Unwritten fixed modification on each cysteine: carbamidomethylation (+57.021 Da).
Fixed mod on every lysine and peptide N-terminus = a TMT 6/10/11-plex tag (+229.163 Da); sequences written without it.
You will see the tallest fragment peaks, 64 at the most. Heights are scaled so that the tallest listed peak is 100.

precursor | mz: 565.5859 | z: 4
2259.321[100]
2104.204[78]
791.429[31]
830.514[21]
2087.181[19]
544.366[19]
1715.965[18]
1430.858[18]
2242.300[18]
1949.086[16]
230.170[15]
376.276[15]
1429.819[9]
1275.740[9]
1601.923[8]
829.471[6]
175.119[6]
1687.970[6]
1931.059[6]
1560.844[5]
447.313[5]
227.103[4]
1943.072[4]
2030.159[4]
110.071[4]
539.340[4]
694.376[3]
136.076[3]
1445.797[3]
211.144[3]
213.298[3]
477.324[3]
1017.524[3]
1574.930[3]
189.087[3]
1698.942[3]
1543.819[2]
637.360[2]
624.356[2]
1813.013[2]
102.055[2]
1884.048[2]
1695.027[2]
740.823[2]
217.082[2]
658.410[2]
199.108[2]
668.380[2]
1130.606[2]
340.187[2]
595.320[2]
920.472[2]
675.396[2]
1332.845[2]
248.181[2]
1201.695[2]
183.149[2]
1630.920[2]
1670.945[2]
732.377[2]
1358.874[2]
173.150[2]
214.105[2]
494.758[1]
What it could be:
* GKADAGKDGNNPAK [probable]
PTMs: only the fixed ones
Elemental formula: C86[13C]16H171N23[15N]4O29
Calculated monoisotopic mass: 2258.3154 Da
Cleavages seen: 6 of 13
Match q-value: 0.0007
From protein: High mobility group nucleosome-binding domain-containing protein 4 (HMGN4, O00479)
Species: Homo sapiens
Observed mass: 2258.314 Da
Residues whose order the peaks leave open: G1-D4, A5-D8, G9-N10
Assignments: 376.276 y1, 447.313 y2, 544.366 y3, 658.410 y4, 829.471 y6, 1429.819 y10, 830.514 b4, 1430.858 b8, 1601.923 b10, 1715.965 b11, 1813.013 b12, 1884.048 b13, 1698.942 b11-NH3, 1687.970 a11, 2259.321 precursor, 230.170 tag ion

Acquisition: Organism of origin: Homo sapiens. Conditions of this sample: material: esophageal biopsy; multiplexed: Barrett's esophagus, paired adjacent normal and non-Barrett's control biopsies. The digest was prepared with trypsin. These spectra were measured on Q Exactive HF-X. Peaks come from MaxQuant's processed lists, in which most multiply charged fragments are given as 1+.